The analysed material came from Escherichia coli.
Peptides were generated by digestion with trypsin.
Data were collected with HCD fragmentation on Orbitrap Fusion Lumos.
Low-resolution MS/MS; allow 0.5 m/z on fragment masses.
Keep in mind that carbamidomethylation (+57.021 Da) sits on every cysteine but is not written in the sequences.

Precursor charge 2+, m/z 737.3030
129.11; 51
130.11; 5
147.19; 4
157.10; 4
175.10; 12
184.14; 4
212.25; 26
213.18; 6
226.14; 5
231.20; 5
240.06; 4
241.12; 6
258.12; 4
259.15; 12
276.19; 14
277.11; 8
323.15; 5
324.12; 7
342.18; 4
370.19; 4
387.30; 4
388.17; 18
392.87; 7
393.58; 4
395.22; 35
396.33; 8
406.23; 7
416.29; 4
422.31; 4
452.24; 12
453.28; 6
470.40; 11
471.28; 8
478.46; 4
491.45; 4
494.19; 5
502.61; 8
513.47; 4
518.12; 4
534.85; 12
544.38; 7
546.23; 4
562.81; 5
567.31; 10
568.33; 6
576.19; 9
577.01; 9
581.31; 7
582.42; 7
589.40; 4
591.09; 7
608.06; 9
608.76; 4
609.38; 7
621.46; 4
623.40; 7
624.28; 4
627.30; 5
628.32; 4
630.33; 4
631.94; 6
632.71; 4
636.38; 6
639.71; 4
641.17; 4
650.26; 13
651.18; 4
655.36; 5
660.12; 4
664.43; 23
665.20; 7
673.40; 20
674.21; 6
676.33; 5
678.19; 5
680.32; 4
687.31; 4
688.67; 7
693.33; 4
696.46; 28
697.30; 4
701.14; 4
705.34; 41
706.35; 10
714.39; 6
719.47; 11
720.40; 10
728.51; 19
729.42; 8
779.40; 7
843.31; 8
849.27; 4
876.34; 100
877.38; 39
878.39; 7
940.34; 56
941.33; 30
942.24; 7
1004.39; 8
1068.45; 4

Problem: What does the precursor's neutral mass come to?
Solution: From (m/z − 1.00728) × 2 we get 1472.591 Da.

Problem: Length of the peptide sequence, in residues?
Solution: 12 residues long.

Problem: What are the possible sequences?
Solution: EEM[Oxidation]KPEM[Oxidation]GDYGR
Assignment confidence: 0.99

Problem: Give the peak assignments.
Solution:
mz,ion
940.34,y8
395.22,y3
941.33,y8 M+1
728.51,p-H2O++
388.17,b3-H2O
650.26,b11++
534.85,y9++
175.10,y1
259.15,b2
567.31,y5
396.33,y3 M+1
843.31,y7
406.23,b3
714.39,y6
241.12,b2-H2O
231.20,a2
157.10,y1-H2O
1068.45,y9

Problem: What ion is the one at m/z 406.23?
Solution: m/z 406.23 is labelled b3, which refers to the first 3 residues (EEM), charge 1+.

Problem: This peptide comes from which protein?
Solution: Uncharacterized oxidoreductase YhhX (yhhX, P46853), residues 289 to 300.

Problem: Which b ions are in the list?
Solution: b2, b3 and b11.

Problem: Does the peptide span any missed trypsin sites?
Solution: There are none.